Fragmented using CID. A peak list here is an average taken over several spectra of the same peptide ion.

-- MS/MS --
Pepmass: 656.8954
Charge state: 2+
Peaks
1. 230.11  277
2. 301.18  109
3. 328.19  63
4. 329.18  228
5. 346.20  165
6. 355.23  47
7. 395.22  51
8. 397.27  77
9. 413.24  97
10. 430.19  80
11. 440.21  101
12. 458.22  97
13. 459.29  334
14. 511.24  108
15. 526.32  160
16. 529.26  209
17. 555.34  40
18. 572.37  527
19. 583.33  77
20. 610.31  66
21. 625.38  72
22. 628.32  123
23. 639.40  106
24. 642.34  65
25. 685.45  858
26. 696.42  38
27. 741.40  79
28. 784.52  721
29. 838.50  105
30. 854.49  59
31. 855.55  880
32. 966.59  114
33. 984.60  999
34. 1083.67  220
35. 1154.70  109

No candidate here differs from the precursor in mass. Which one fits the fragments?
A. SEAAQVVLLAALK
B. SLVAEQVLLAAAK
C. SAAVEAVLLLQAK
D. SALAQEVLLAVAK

SAAVEAVLLLQAK, labeled C. b and y ions that find a matching peak: 0 for A, 2 for B, 16 for C and 1 for D.

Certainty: 99%
Ions assigned:
m/z 230.11: b3+
m/z 301.18: a4+
m/z 328.19: y3-H2O+
m/z 329.18: b4+
m/z 346.20: y3+
m/z 355.23: internal-LLQ
m/z 397.27: internal-AVLL
m/z 413.24: internal-EAVL
m/z 440.21: b5-H2O+
m/z 458.22: b5+
m/z 459.29: y4+
m/z 511.24: b6-H2O+
m/z 529.26: b6+
m/z 555.34: y5-NH3+
m/z 572.37: y5+
m/z 610.31: b7-H2O+
m/z 628.32: b7+
m/z 685.45: y6+
m/z 741.40: b8+
m/z 784.52: y7+
m/z 854.49: b9+
m/z 855.55: y8+
m/z 966.59: y9-H2O+
m/z 984.60: y9+
m/z 1083.67: y10+
m/z 1154.70: y11+